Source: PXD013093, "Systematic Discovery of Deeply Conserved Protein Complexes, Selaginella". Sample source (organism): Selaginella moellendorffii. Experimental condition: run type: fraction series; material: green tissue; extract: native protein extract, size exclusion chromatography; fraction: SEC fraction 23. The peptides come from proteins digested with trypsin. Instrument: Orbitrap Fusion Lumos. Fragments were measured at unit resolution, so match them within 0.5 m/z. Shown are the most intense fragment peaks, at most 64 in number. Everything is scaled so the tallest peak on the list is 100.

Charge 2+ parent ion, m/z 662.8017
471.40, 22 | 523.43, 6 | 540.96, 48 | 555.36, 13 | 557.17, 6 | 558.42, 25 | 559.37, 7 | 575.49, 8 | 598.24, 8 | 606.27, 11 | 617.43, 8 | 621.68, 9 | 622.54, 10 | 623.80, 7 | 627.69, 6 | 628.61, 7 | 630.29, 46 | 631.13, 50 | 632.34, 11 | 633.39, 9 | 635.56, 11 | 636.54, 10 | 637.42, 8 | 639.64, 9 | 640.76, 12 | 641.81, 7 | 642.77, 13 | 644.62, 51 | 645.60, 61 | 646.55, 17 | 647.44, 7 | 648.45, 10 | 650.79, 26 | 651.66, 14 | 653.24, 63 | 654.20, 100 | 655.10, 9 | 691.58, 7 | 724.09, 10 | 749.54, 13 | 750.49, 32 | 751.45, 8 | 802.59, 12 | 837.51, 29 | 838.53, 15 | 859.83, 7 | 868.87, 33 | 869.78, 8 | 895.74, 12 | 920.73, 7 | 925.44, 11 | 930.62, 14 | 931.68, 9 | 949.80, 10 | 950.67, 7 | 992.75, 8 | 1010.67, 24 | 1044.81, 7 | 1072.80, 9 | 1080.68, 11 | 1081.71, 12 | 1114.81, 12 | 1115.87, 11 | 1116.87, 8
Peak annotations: 644.62: y(6), 802.59: y(8) +GT, 949.80: y(9) +M(ox), 1080.68: y(10) +M, 540.96: y(10)++, 523.43: b(4), 1010.67: b(9), 1081.71: b(10) +A, 992.75: b(9)-H2O, 654.20: parent-H2O++, 950.67: y(9) M+1
Possible sequences:
  LMMM(ox)GTAEEAPK [good, 85%]
  LMM(ox)MGTAEEAPK [speculative, 15%]
Positional isomers that this scan does not fully resolve.
PTMs: oxidation on M4
Intensity explained: 27%
Bonds covered: 6 of 11
Measured neutral mass: 1323.589 Da